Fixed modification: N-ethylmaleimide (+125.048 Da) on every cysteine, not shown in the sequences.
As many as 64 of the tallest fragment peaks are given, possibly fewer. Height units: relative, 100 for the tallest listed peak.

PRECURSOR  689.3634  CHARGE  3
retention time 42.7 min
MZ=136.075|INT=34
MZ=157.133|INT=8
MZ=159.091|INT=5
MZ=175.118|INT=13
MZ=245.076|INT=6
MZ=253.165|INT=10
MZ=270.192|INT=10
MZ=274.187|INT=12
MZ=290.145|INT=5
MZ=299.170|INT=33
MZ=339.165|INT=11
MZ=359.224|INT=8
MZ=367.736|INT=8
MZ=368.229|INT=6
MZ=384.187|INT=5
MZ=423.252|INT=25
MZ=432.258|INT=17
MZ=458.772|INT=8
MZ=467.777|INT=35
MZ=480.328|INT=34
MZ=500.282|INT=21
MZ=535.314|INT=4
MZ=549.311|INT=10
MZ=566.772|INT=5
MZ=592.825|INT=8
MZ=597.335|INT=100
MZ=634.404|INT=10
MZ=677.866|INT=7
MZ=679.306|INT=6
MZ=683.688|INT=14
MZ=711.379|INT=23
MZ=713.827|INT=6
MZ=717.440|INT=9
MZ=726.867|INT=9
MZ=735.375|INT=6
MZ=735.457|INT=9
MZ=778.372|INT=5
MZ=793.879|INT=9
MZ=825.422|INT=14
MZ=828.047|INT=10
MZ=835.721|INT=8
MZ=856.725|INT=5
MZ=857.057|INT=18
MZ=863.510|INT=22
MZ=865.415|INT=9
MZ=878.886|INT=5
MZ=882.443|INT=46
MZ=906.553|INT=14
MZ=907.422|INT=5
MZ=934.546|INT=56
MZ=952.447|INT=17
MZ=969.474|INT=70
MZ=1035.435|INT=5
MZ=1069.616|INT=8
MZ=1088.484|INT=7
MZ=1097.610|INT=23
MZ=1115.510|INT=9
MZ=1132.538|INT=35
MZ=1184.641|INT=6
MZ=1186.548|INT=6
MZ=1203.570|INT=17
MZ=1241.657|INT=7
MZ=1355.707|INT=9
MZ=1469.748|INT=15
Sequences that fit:
1) IRPLPGTQAYSGNNPPEVR [very strong, 99%]
PTMs: none
Intensity explained: 86%
Bond coverage: 14 of 18
Measured neutral mass: 2065.068 Da
Cleavage: one end was not made by the enzyme
Residues whose order the peaks leave open: I1-R2, P3-L4, P5-G6, P16-E17
Assignments:
136.075 → imm. Y
175.118 → y1
253.165 → b2-NH3
270.192 → b2
274.187 → y2
299.170 → y5++
359.224 → b7-H2O++
368.229 → b7++
384.187 → internal PGTQ
423.252 → b8-H2O++
432.258 → b8++
458.772 → b9-H2O++
467.777 → b9++
480.328 → b4
500.282 → y4
549.311 → b10++
566.772 → y10++
592.825 → b11++
597.335 → y5
634.404 → b6
683.688 → p-NH3+++
711.379 → y6
717.440 → b7-H2O
726.867 → b14-NH3++
735.375 → b14++
735.457 → b7
793.879 → y15++
825.422 → y7
863.510 → b8
865.415 → y8-NH3
882.443 → y8
906.553 → a9
934.546 → b9
952.447 → y9-NH3
969.474 → y9
1069.616 → a10
1097.610 → b10
1115.510 → y10-NH3
1132.538 → y10
1184.641 → b11
1186.548 → y11-NH3
1203.570 → y11
1241.657 → b12
1355.707 → b13
1469.748 → b14

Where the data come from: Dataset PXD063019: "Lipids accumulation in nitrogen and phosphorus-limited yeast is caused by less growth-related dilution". The study's record names Yarrowia lipolytica and Rhodotorula toruloides. Sample details: strain: IFO0880; material: cells; method: label-free data-dependent acquisition, Orbitrap Fusion Lumos. The sample was digested using trypsin. MS2 fragmentation method: HCD.